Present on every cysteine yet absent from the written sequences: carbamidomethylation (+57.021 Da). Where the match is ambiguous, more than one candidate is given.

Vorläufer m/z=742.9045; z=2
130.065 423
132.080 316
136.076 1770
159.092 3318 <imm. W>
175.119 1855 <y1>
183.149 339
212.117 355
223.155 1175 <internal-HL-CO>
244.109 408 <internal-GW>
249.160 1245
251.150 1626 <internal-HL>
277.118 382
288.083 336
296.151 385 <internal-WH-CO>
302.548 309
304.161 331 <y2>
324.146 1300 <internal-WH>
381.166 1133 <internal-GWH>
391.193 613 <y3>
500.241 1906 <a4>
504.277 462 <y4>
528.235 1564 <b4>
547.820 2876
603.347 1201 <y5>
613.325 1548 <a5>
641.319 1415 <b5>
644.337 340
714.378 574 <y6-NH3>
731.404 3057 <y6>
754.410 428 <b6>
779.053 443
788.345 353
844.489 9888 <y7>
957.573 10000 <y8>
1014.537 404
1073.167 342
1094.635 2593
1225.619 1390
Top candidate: FGWHLLQVLSER, probability 99%
Modified residues: none
Monoisotopic mass: 1483.7936 Da
Precursor error: +0.6 ppm
Explained intensity: 76%
Bond coverage: 8 of 11
Source protein: Peptidyl-prolyl cis-trans isomerase (KK1_005863, A0A151U1S6)
Location: 161-172
Protein's organism: Cajanus cajan
Precursor neutral mass: 1483.794 Da
Stretches of unproven order: F1-H4

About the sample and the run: The analysed material came from Cajanus cajan. Experimental condition: material: leaf. The digest was prepared with trypsin. Measurements were performed with Q Exactive HF as the instrument.